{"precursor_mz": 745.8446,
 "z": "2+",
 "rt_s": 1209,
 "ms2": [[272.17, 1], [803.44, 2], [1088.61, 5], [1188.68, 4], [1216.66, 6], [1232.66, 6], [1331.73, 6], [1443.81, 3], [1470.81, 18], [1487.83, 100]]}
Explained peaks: -
Candidate peptides:
  M[Oxidation]GEPDADLNALSNK, probability 0.60

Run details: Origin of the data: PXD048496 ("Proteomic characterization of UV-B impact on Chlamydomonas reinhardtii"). The sample was prepared from Chlamydomonas reinhardtii. Sample conditions: material: cells, membrane-enriched pellet; treatment: UV-B; time: 16 h; medium: High Salt Medium. The digest was prepared with trypsin. Instrument = Q Exactive HF.